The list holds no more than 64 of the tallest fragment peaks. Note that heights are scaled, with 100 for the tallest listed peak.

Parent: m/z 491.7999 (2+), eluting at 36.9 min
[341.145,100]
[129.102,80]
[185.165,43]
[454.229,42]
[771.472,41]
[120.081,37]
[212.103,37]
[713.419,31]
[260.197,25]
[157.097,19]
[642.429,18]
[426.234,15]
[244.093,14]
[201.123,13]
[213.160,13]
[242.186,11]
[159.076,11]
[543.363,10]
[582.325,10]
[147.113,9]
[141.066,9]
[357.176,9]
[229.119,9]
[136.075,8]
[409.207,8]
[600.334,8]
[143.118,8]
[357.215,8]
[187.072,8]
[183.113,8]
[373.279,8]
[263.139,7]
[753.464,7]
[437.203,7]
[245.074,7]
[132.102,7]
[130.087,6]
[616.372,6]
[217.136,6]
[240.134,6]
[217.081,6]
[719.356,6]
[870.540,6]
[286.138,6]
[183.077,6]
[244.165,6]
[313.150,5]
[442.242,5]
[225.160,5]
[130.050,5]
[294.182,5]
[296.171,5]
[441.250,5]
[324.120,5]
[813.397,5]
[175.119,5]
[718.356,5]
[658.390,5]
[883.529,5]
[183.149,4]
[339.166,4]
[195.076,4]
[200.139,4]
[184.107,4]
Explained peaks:
m/z 132.102: y(1)
m/z 260.197: y(2)
m/z 373.279: y(3)
m/z 616.372: y(5)
m/z 713.419: y(6)
m/z 357.215: y(6)²⁺
m/z 883.529: y(8)
m/z 157.097: b(2)
m/z 129.102: a(2)
m/z 242.186: a(3)
m/z 339.166: internal NEI-H2O
m/z 341.145: internal PNE
m/z 357.176: internal NEI
m/z 454.229: internal LPNE
m/z 582.325: internal PNEIK
Proposed sequence: VGLPNEIKI (very high)
Chemical formula: C45H79N11O13 | Monoisotopic mass: 981.5859 Da | Precursor mass error: -0.6 ppm | Bond coverage: 7 of 8 | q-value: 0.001 | Order taken from the database: N5-E6

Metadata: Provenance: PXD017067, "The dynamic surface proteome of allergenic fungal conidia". The sample: organism: Alternaria alternata; material: resting conidia. The digestion used trypsin. Spectrometer: Q Exactive.